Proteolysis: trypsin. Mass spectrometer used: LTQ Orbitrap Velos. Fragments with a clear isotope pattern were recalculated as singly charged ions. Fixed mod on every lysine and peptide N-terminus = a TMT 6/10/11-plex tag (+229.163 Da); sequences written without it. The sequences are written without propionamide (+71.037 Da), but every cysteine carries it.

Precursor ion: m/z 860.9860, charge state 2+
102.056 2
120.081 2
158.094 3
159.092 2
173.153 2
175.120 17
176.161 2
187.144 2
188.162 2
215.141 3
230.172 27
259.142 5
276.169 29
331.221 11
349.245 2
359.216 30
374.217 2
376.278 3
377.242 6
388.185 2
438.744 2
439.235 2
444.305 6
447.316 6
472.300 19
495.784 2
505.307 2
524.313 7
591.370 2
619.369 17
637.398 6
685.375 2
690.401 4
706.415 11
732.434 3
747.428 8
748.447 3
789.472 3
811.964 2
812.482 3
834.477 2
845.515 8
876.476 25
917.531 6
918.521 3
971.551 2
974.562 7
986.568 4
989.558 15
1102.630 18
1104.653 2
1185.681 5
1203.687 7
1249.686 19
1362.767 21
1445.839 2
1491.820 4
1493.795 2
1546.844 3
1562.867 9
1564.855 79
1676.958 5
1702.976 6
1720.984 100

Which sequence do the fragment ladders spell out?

Converting the precursor at m/z 860.9860 (2+) to neutral mass gives 1719.957 Da.

y ions read from the C-terminal end; the starting point is water plus a proton (19.018):
y1 175.120: +156.102 = R
y2 276.169: +101.049 = T
y(n) 732.434: +456.265 = an unread stretch
y(n) 845.515: +113.081 = L/I
y(n) 974.562: +129.047 = E
y(n) 1249.686: +275.124 = a gap (could be F + Q, in either order)
y(n) 1362.767: +113.081 = L/I
Last y -> MH+ (whole peptide): 358.20 = E with the terminal +229.16

We read the b series from the N-terminus, starting from a proton (1.007):
b1 359.216: +358.209 = E with the terminal +229.16
b2 472.300: +113.084 = L/I
b3 619.369: +147.069 = F
b4 747.428: +128.059 = Q
b5 876.476: +129.048 = E
b6 989.558: +113.082 = L/I
b7 1102.630: +113.072 = L/I
b8 1203.687: +101.057 = T

Joining the ladders at b 1203.687 and y 276.169: 242.12 = a gap (could be E + L/I, or N + Q, in either order)

The steps fix ELFQELLT<gap 242.12>TR, where a mass stands for residues that they leave open. L is written for L/I.

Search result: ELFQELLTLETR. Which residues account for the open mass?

242.12: LE, 242.127 by calculation
Calculated mass 1719.961 Da; observed 1719.957 Da.

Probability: 99%
Annotated peaks:
m/z 102.056: E immonium
m/z 120.081: F immonium
m/z 158.094: y1-17
m/z 175.120: y1
m/z 187.144: internal LT-28
m/z 215.141: internal LT
m/z 230.172: tag ion
m/z 259.142: y2-17
m/z 276.169: y2
m/z 331.221: a1
m/z 359.216: b1
m/z 388.185: y3-17
m/z 444.305: a2
m/z 472.300: b2
m/z 591.370: a3
m/z 619.369: b3
m/z 732.434: y6
m/z 747.428: b4
m/z 845.515: y7
m/z 876.476: b5
m/z 971.551: b6-18
m/z 974.562: y8
m/z 989.558: b6
m/z 1102.630: b7
m/z 1185.681: b8-18
m/z 1203.687: b8
m/z 1249.686: y10
m/z 1362.767: y11
m/z 1445.839: b10
m/z 1720.984: precursor